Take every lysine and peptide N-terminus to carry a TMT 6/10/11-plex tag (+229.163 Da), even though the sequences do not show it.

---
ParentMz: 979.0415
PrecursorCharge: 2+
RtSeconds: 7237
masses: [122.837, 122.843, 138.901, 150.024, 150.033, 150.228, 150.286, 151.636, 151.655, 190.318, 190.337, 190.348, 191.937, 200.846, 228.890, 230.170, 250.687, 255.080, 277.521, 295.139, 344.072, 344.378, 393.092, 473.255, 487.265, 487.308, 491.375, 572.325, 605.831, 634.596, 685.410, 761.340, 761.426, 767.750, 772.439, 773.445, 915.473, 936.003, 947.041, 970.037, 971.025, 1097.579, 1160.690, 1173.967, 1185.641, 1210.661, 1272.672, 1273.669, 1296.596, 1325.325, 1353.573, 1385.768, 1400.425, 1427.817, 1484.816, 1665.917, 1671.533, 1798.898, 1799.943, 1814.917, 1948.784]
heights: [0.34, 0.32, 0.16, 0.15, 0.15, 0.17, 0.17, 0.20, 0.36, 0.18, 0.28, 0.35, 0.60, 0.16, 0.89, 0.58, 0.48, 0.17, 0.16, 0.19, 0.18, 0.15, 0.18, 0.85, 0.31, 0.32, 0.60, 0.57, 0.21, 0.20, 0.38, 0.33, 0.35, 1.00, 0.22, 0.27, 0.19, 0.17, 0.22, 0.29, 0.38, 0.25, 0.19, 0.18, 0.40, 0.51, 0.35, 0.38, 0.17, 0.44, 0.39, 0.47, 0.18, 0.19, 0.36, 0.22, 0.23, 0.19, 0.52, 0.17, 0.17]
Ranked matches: {"NEVLSGGPNLPVTFAGR": "90%"}
Molecular formula: C84[13C]4H142N23[15N]O26 | Calculated mass: 1956.0632 Da | Share of listed intensity explained: 29% | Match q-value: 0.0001
Peaks accounted for: 473.255 -> b(2) | 230.170 -> tag ion | 572.325 -> b(3) | 1210.661 -> b(10) | 1385.768 -> y(14) | 1185.641 -> y(12) | 1273.669 -> y(13) M+1 | 685.410 -> b(4) | 1484.816 -> y(15) | 1272.672 -> y(13) | 970.037 -> prec-H2O++ | 1097.579 -> b(9) | 772.439 -> b(5)

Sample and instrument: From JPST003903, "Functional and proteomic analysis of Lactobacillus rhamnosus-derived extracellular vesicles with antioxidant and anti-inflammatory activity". The biological material was derived from Lacticaseibacillus rhamnosus. Vesicles lysed in 8 M urea, reduced with DTT, alkylated with iodoacetamide, trypsin digested, C18 desalted, TMT 6-plex labelled and pooled; nano-LC on PepMap C18 50 cm, 180 min gradient, Orbitrap Exploris 480. Experimental condition: strain: BS-Pro-8 (KCTC 15876BP); material: bacterial vesicles (extracellular vesicles and cell-derived vesicles, pooled); method: TMT 6-plex, nano-LC C18, Orbitrap Exploris 480; tmt channels: extracellular vesicles and cell-derived vesicles. The peptides come from proteins digested with trypsin. Tandem mass spectra were obtained by HCD.